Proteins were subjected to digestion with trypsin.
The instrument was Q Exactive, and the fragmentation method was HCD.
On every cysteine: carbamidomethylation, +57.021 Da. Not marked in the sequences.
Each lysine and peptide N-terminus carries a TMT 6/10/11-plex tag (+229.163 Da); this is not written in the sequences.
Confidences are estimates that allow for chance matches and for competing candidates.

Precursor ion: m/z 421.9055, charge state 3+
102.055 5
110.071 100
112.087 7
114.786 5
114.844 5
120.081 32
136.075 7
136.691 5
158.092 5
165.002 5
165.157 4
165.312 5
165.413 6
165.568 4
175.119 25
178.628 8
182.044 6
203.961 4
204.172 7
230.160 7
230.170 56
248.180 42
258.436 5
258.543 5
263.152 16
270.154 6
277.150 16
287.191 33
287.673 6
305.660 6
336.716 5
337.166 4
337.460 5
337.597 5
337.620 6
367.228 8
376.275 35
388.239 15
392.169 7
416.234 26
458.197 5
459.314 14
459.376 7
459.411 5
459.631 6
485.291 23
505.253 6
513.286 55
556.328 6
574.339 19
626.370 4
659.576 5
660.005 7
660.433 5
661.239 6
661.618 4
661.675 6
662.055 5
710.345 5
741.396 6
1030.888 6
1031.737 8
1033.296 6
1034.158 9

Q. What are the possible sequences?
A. GPEIDM(ox)K (98%)

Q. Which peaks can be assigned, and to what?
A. 376.275 is y1 | 287.191 is b1 | 513.286 is b3 | 626.370 is b4 | 741.396 is b5 | 459.314 is y2-CH4SO | 574.339 is y3-CH4SO | 485.291 is a3 | 416.234 is precursor-NH3^3 | 102.055 is immonium E | 230.170 is intact tag